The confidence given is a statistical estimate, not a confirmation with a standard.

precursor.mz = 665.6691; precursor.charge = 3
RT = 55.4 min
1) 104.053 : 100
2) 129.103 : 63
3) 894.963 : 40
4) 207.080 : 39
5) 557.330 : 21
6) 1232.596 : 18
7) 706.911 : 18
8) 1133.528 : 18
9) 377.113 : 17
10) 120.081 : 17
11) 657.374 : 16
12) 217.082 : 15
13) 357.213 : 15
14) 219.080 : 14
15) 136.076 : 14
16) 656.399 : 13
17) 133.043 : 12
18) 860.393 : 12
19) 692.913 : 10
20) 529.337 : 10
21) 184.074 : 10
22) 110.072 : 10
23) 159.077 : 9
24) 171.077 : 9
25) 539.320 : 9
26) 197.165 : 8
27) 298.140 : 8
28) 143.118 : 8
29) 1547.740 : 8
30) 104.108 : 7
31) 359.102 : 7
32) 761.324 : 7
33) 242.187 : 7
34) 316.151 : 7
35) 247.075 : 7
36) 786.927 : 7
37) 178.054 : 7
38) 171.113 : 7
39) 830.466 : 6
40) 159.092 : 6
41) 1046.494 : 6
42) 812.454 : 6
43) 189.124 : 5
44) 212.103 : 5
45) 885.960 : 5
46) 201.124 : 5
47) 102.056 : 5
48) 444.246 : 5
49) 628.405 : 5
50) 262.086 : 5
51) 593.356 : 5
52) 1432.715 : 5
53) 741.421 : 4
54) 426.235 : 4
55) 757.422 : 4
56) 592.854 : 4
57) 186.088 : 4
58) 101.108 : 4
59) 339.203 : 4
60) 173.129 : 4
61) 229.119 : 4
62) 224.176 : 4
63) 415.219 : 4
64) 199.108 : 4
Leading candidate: KLDSIVSSVVREVC[Carbamidomethyl]TDMG, firm, 99%
Monoisotopic mass: 1993.9813 Da; Matched intensity: 62%; Cleavages seen: 11 of 17; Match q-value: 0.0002; Measured neutral mass: 1993.985 Da
Peak annotations: 101.108 (a1) | 102.056 (Imm-E) | 104.053 (Imm-M) | 133.043 (Imm-C(cam)) | 173.129 (int. SI-CO) | 201.124 (int. SI) | 207.080 (y2) | 217.082 (int. TD) | 219.080 (int. DM-CO) | 224.176 (b2-H2O) | 229.119 (int. LD) | 242.187 (b2) | 247.075 (int. DM) | 262.086 (int. C[Carbamidomethyl]T) | 298.140 (int. LDS-H2O) | 316.151 (int. LDS) | 339.203 (b3-H2O) | 357.213 (b3) | 359.102 (int. C[Carbamidomethyl]TD-H2O) | 377.113 (int. C[Carbamidomethyl]TD) | 415.219 (int. DSIV) | 426.235 (b4-H2O) | 444.246 (b4) | 529.337 (a5) | 539.320 (b5-H2O) | 557.330 (b5) | 592.854 (b11++) | 593.356 (b11++ iso1) | 628.405 (a6) | 656.399 (b6) | 657.374 (b12++) | 706.911 (b13++) | 786.927 (b14++) | 812.454 (b8-H2O) | 830.466 (b8) | 885.960 (b16-H2O++) | 894.963 (b16++)

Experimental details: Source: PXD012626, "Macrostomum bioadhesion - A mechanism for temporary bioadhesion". This sample is of Macrostomum lignano origin. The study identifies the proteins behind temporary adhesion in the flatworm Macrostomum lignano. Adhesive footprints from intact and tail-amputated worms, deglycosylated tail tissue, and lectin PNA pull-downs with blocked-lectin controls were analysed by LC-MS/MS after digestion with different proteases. Sample details: strain: DV1; material: tail tissue; extract: deglycosylated. Enzymatic digestion was performed using Lys-N. Recorded with HCD fragmentation (instrument: Q Exactive).